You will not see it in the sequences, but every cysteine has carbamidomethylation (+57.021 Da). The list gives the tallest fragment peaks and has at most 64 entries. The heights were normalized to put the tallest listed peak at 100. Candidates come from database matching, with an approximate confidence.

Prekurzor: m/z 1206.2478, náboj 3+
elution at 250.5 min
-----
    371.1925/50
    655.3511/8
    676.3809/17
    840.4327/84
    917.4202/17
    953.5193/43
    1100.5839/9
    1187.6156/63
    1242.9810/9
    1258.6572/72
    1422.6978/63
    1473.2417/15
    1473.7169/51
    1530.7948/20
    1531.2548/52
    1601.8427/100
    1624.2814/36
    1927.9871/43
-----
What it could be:
1) LEQWDTPYNLYHEPQTPFVASFIGQGYFIR (90%)
PTMs: none; Molecular formula: C172H238N40O47; Monoisotopic mass: 3615.7463 Da; Precursor error: -6.8 ppm; Bond coverage: 11 of 29; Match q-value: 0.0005; From protein: ABC transporter, ATP-binding protein (PP_1078, Q88NX5); Organism: Pseudomonas putida; Observed mass: 3615.722 Da
Labelled peaks: y5+ at 655.35, y7+ at 840.43, y8+ at 953.52, y9+ at 1100.58, y10+ at 1187.62, y11+ at 1258.66, y14+ at 1601.84, y17+ at 1927.99, y24++ at 1422.70, y25++ at 1473.24, b3+ at 371.19

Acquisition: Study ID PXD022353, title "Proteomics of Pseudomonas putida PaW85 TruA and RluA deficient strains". Species: Pseudomonas putida KT2440. Conditions of this sample: strain: PaW85 (KT2440 isogenic); material: whole cells; genotype: rluA deletion; medium: M9 glucose + casamino acids; time: mid-log phase. The proteins had been digested by trypsin. The measurements were made on LTQ Orbitrap XL.